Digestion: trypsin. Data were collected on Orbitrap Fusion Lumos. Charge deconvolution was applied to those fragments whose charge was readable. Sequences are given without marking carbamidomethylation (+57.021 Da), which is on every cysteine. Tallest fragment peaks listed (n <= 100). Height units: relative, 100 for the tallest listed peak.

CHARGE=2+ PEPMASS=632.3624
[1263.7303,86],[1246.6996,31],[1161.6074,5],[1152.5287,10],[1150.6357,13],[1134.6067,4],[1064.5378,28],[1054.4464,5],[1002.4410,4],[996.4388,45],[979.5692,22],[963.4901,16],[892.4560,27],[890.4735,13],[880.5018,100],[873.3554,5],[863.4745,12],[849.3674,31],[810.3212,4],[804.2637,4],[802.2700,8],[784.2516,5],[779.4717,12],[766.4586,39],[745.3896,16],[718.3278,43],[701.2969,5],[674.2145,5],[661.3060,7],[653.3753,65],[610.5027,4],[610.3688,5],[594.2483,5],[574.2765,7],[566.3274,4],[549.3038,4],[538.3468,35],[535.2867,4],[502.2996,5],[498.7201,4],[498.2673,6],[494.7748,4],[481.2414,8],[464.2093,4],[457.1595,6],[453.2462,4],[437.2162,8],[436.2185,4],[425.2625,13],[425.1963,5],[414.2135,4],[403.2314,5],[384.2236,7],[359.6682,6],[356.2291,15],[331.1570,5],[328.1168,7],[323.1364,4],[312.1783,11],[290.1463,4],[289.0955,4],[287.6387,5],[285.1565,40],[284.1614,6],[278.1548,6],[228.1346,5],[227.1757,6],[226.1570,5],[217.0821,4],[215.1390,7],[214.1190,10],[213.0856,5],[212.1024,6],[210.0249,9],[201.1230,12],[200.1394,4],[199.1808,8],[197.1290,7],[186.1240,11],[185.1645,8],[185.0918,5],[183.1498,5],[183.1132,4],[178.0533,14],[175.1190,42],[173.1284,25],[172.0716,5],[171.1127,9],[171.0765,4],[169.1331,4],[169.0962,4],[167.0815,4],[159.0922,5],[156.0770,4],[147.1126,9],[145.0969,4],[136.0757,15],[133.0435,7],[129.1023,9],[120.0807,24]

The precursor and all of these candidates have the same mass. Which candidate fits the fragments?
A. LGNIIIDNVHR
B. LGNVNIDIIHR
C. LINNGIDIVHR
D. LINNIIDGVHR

Choose B, LGNVNIDIIHR. A count of matched b and y ions gives 6 for A, 13 for B, 4 for C and 4 for D.

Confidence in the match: secure
Annotated peaks: [(880.50, "y(7)+"), (653.38, "y(5)+"), (175.12, "y(1)+"), (285.16, "b(3)+"), (766.46, "y(6)+"), (538.35, "y(4)+"), (979.57, "y(8)+"), (356.23, "a(4)+"), (1150.64, "y(10)+"), (425.26, "y(3)+"), (863.47, "y(7)-NH3+"), (312.18, "y(2)+"), (171.11, "b(2)+"), (481.24, "b(5)-NH3+"), (384.22, "b(4)+"), (498.27, "b(5)+")]